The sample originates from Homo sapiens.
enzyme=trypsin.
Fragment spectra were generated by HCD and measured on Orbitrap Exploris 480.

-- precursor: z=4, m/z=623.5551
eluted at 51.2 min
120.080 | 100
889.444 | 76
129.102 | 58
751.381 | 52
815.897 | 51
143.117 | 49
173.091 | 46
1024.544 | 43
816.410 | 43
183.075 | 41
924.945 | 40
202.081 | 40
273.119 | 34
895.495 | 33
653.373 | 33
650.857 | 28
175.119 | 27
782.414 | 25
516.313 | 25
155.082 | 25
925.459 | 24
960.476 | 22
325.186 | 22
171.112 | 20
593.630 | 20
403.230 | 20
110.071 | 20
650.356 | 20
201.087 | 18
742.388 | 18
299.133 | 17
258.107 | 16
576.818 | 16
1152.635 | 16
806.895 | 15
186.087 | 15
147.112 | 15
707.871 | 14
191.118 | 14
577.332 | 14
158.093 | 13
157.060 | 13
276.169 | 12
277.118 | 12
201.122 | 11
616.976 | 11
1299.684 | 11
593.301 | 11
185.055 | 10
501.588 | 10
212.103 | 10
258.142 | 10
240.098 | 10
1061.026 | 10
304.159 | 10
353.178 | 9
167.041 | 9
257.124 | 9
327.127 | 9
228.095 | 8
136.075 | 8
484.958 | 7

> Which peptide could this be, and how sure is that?
EAGLSNAAFESDFKEIEHLVER (confident, 99%)

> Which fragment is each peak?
[(175.119, "y1"), (304.159, "y2"), (403.230, "y3"), (516.313, "y4"), (653.373, "y5"), (782.414, "y6"), (895.495, "y7"), (1024.544, "y8"), (1152.635, "y9"), (576.818, "y9²⁺"), (1299.684, "y10"), (650.356, "y10²⁺"), (707.871, "y11²⁺"), (751.381, "y12²⁺"), (815.897, "y13²⁺"), (889.444, "y14²⁺"), (593.301, "y14³⁺"), (924.945, "y15²⁺"), (616.976, "y15³⁺"), (960.476, "y16²⁺"), (1061.026, "y18²⁺"), (201.087, "b2"), (258.107, "b3"), (158.093, "y1-NH3"), (742.388, "y12-H2O²⁺"), (806.895, "y13-H2O²⁺"), (183.075, "b2-H2O"), (240.098, "b3-H2O"), (353.178, "b4-H2O"), (173.091, "a2"), (143.117, "GL-CO internal"), (171.112, "GL internal"), (186.087, "NA internal"), (201.122, "LS internal"), (202.081, "SN internal"), (257.124, "NAA internal"), (273.119, "SNA internal"), (276.169, "FK internal"), (277.118, "FE internal"), (110.071, "imm H"), (120.080, "imm F"), (650.857, "y10²⁺ iso1")]

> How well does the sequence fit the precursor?
Calculation gives m/z 623.5579, hence an error of -4.6 ppm.